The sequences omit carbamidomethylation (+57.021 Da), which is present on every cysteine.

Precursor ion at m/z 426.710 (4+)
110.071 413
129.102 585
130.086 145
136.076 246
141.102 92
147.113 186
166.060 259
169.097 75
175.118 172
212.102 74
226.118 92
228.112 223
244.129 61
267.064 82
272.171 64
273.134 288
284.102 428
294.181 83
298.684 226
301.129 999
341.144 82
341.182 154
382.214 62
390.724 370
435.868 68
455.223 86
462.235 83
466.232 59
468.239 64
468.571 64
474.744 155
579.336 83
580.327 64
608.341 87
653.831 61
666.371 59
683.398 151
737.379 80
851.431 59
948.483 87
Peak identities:
  147.113 y1
  294.181 y2
  608.341 y5
  737.379 y6
  851.431 y7
  948.483 y8
  474.744 y8++
  468.239 y12+++
  301.129 b2
  129.102 y1-H2O
  130.086 y1-NH3
  466.232 y8-NH3++
  273.134 a2
  212.102 int NP
  244.129 int DK
  341.144 int PNE
  341.182 int PDK
  455.223 int PDKN
  462.235 int GEKF
  110.071 imm. H
  136.076 imm. Y
  468.571 y12+++ M+1
Plausible peptides:
#1 YHPDKNPNEGEKFK at M+1 (0.90)
Elemental formula: C76H111N21O24 | Calculated monoisotopic mass: 1701.8111 Da | Explained intensity: 61% | Bonds covered: 7 of 13 | Source protein: DnaJ homolog subfamily A member 1 (DNAJA1, P31689) | Protein's organism: Homo sapiens | Residues the ladder does not order: Y1-H2, P3-N6, G10-K12

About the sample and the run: The sample material stems from Homo sapiens. Proteins were proteolysed with trypsin. Peptide fragmentation: HCD.